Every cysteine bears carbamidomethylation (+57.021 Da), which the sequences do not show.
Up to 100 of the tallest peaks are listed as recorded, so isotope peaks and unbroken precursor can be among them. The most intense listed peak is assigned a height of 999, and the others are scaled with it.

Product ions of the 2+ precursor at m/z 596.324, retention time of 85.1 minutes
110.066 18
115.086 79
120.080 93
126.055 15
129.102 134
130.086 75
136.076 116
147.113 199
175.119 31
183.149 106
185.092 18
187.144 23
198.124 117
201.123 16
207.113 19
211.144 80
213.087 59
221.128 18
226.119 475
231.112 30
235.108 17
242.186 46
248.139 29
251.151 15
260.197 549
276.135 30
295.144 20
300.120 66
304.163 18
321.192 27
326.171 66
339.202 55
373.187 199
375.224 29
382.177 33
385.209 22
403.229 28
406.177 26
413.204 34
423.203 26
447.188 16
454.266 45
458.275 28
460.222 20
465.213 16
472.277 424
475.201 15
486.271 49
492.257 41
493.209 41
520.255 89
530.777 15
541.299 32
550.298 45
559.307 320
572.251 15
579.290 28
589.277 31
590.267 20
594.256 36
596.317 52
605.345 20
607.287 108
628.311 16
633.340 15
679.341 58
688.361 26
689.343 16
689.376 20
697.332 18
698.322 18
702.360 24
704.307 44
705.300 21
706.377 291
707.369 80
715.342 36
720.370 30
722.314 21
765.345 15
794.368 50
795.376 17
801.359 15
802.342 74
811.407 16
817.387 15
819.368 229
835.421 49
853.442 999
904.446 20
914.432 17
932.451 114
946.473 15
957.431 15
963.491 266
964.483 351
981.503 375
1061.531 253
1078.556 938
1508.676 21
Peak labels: 147.113 -> y1, 260.197 -> y2, 375.224 -> y3, 472.277 -> y4, 559.307 -> y5, 706.377 -> y6, 853.442 -> y7, 981.503 -> y8, 1078.556 -> y9, 211.144 -> b2, 339.202 -> b3, 486.271 -> b4, 633.340 -> b5, 720.370 -> b6, 932.451 -> b8, 129.102 -> y1-H2O, 130.086 -> y1-NH3, 242.186 -> y2-H2O, 454.266 -> y4-H2O, 541.299 -> y5-H2O, 688.361 -> y6-H2O, 689.343 -> y6-NH3, 963.491 -> y8-H2O, 964.483 -> y8-NH3, 1061.531 -> y9-NH3, 530.777 -> y9-H2O++, 321.192 -> b3-H2O, 702.360 -> b6-H2O, 914.432 -> b8-H2O, 183.149 -> a2, 458.275 -> a4, 605.345 -> a5, 185.092 -> internal SP, 198.124 -> internal PQ-CO, 207.113 -> internal FS-CO, 213.087 -> internal PD, 226.119 -> internal PQ, 235.108 -> internal FS, 248.139 -> internal QF-CO, 276.135 -> internal QF, 295.144 -> internal FF, 300.120 -> internal SPD, 326.171 -> internal PDL, 373.187 -> internal PQF, 382.177 -> internal FFS, 413.204 -> internal SPDL, 423.203 -> internal QFF, 447.188 -> internal FSPD, 520.255 -> internal PQFF, 607.287 -> internal PQFFS, 120.080 -> imm(F)
Candidate: IPQFFSPDLK
Confidence: 99%
Chemical formula: C58H86N12O15 | Calculated mass: 1190.6336 Da | Backbone bonds with an ion: 9 of 9 | Precursor neutral mass: 1190.633 Da

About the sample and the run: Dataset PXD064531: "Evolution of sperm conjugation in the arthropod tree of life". Experimental condition: organism: Cuerna striata; material: spermatostyles (pooled from several males); extract: SDS-PAGE gel slice, in-gel tryptic digest; fraction: gel slice 4. The protease here was trypsin. MS/MS acquired on Orbitrap Fusion Lumos.